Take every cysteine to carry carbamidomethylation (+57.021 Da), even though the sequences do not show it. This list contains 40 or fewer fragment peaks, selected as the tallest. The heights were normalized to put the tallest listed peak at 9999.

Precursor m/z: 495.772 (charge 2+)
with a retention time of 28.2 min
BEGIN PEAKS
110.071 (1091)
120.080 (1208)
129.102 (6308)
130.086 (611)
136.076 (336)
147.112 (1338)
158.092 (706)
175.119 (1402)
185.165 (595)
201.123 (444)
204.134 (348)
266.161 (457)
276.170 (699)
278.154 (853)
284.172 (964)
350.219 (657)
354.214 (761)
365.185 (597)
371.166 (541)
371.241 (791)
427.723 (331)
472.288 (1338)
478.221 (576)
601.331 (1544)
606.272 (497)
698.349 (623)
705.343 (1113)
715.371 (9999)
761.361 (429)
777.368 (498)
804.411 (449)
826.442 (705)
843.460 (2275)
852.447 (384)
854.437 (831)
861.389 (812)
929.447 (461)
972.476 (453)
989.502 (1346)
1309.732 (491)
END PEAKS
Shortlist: {"FKNETPVR": 0.99}
Molecular formula: C44H71N13O13 | Cleavages seen: 6 of 7 | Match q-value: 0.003 | Order not shown by the fragments: P6-V7
Explained peaks: 120.080 -> imm(F), 158.092 -> y(1)-17, 175.119 -> y(1), 276.170 -> b(2), 354.214 -> y(3)-17, 371.241 -> y(3), 472.288 -> y(4), 601.331 -> y(5), 698.349 -> y(6)-17, 715.371 -> y(6), 826.442 -> y(7)-17, 843.460 -> y(7)

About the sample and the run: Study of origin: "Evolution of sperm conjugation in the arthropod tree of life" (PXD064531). The study traces how sperm conjugation evolved across arthropods and uses comparative proteomics of spermatostyles (sperm conjugate structures) from true bugs to test for molecular convergence with beetles. Spermatostyles pooled from several males were prepared in two replicate samples per species, each split into four gel slices. Recorded for this sample: organism: Cuerna striata; material: spermatostyles (pooled from several males); extract: SDS-PAGE gel slice, in-gel tryptic digest; fraction: gel slice 3. The enzyme used for digestion was trypsin. Data acquired on Orbitrap Fusion Lumos.